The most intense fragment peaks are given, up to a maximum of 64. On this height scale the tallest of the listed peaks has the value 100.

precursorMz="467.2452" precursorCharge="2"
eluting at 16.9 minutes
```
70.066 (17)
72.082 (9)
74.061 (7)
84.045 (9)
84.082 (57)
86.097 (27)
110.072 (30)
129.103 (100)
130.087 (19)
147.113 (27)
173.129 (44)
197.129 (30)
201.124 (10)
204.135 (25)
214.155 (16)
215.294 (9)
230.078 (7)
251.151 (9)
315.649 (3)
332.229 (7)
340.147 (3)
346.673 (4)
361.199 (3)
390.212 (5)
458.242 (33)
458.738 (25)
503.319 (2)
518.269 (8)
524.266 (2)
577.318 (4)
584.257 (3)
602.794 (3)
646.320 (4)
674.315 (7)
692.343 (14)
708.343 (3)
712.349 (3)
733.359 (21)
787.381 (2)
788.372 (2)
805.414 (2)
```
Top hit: QIDNMKGK, probability 99%
PTMs: none; Elemental formula: C38H68N12O13S; Theoretical neutral mass: 932.4750 Da; Precursor error: +1.0 ppm; Bond coverage: 6 of 7; Order taken from the database: N4-M5
Explained peaks:
```
70.066 (17) (?)
72.082 (9) (?)
74.061 (7) (?)
84.045 (9) (immonium Q-17)
84.082 (57) (immonium K-17)
86.097 (27) (immonium L/I)
110.072 (30) (?)
129.103 (100) (y1-18)
130.087 (19) (y1-17)
147.113 (27) (y1)
173.129 (44) (?)
197.129 (30) (?)
201.124 (10) (?)
204.135 (25) (y2)
214.155 (16) (a2)
215.294 (9) (?)
230.078 (7) (?)
251.151 (9) (?)
315.649 (3) (?)
332.229 (7) (y3)
340.147 (3) (b3-17)
346.673 (4) (y6^2)
361.199 (3) (?)
390.212 (5) (?)
458.242 (33) (parent-18^2)
458.738 (25) (parent-17^2)
503.319 (2) (?)
518.269 (8) (?)
524.266 (2) (?)
577.318 (4) (y5)
584.257 (3) (b5-18)
602.794 (3) (?)
646.320 (4) (?)
674.315 (7) (?)
692.343 (14) (y6)
708.343 (3) (?)
712.349 (3) (b6-18)
733.359 (21) (?)
787.381 (2) (b7)
788.372 (2) (?)
805.414 (2) (y7)
```

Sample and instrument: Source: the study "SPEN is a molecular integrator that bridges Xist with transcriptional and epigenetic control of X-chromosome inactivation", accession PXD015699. Material from Mus musculus was analysed. Sample conditions: material: nuclear extract; extract: GFP-trap immunoprecipitate. Peptides were generated by digestion with trypsin. MS/MS on Q Exactive HF-X, fragmentation by HCD.